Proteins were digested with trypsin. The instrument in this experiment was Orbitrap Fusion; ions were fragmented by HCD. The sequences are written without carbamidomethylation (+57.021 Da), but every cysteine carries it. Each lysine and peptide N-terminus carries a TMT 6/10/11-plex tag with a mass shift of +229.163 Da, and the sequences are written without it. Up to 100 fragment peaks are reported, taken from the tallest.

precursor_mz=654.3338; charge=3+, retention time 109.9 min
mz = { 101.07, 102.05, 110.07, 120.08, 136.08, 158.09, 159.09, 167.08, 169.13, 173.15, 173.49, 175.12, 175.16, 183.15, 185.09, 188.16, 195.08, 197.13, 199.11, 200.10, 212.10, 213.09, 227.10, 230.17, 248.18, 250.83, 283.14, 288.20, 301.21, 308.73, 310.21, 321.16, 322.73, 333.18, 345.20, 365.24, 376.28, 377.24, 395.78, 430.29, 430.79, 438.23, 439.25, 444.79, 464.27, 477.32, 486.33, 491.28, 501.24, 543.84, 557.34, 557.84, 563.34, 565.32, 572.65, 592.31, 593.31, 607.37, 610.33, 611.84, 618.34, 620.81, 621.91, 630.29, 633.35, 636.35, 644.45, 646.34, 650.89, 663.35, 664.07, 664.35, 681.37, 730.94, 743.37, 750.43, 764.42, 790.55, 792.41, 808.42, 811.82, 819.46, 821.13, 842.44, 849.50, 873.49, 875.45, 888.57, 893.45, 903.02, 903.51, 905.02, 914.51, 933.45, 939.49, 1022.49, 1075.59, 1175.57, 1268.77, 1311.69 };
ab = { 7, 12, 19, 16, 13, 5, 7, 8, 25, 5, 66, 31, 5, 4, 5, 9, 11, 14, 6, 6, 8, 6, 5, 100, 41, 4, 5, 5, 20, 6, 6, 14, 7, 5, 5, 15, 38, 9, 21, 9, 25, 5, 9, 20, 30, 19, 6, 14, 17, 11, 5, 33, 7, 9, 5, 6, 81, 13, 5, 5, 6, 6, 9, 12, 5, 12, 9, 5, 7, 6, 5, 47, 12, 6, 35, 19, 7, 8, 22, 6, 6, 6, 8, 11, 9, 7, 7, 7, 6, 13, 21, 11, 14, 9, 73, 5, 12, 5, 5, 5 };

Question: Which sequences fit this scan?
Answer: AYEAQTEPVLEYYR (99%)

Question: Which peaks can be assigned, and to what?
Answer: y1 = 175.12 | y3 = 501.24 | y4 = 630.29 | y5 = 743.37 | y6 = 842.44 | y7 = 939.49 | b1 = 301.21 | b2 = 464.27 | b3 = 593.31 | b4 = 664.35 | b5 = 792.41 | b6 = 893.45 | b7 = 1022.49 | y1-NH3 = 158.09 | y2-NH3 = 321.16 | b4-H2O = 646.34 | b6-H2O = 875.45 | a3 = 565.32 | a4 = 636.35 | a5 = 764.42 | PVL internal = 310.21 | EPVL internal = 439.25 | immonium Q = 101.07 | immonium E = 102.05 | immonium Y = 136.08 | whole tag = 230.17
Probable co-eluting peptide: GKPFPEVSWTK (3+), giving y1 = 376.28 | y2 = 477.32 | b2 = 644.45 | y4 = 750.43 | y5 = 849.50 | b4 = 888.57 | y7 = 1075.59